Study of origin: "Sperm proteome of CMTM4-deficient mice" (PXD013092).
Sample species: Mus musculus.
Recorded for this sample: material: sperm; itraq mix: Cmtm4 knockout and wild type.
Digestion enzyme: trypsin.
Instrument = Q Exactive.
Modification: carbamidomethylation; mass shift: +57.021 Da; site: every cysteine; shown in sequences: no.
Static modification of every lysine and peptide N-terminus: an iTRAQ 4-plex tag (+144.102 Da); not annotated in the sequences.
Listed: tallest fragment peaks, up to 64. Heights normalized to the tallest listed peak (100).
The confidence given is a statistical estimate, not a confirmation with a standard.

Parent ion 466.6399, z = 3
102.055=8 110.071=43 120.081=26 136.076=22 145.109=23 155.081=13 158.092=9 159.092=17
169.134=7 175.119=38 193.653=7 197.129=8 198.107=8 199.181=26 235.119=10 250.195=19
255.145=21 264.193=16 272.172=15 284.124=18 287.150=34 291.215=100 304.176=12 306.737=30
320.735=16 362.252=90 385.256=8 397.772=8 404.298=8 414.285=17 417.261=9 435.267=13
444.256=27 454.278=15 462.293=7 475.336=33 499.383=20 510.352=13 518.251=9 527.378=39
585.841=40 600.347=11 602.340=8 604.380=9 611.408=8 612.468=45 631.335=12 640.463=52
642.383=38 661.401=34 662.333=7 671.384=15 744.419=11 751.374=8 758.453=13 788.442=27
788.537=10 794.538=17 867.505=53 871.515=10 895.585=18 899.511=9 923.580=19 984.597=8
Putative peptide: RLLLPGELAK
Estimated probability: 99%
Mods: only the fixed ones | Precursor mass error: -2.2 ppm | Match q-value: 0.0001 | Neutral mass: 1396.898 Da | Peptide ends: one end was not made by the enzyme | Residues the ladder does not order: R1-L3
Ions assigned:
102.055=8[immonium E] 110.071=43[unknown] 120.081=26[unknown] 136.076=22[unknown] 145.109=23[whole tag] 155.081=13[unknown] 158.092=9[unknown] 159.092=17[unknown]
169.134=7[unknown] 175.119=38[unknown] 193.653=7[unknown] 197.129=8[unknown] 198.107=8[unknown] 199.181=26[unknown] 235.119=10[unknown] 250.195=19[unknown]
255.145=21[unknown] 264.193=16[b3²⁺] 272.172=15[unknown] 284.124=18[internal PGE] 287.150=34[unknown] 291.215=100[y1] 304.176=12[unknown] 306.737=30[unknown]
320.735=16[b4²⁺] 362.252=90[y2] 385.256=8[unknown] 397.772=8[b6²⁺] 404.298=8[unknown] 414.285=17[unknown] 417.261=9[unknown] 435.267=13[unknown]
444.256=27[unknown] 454.278=15[unknown] 462.293=7[b7²⁺] 475.336=33[y3] 499.383=20[a3] 510.352=13[b3-NH3] 518.251=9[unknown] 527.378=39[b3]
585.841=40[unknown] 600.347=11[unknown] 602.340=8[unknown] 604.380=9[y4] 611.408=8[unknown] 612.468=45[a4] 631.335=12[unknown] 640.463=52[b4]
642.383=38[unknown] 661.401=34[y5] 662.333=7[unknown] 671.384=15[unknown] 744.419=11[unknown] 751.374=8[unknown] 758.453=13[y6] 788.442=27[unknown]
788.537=10[unknown] 794.538=17[b6] 867.505=53[unknown] 871.515=10[unknown] 895.585=18[a7] 899.511=9[unknown] 923.580=19[b7] 984.597=8[unknown]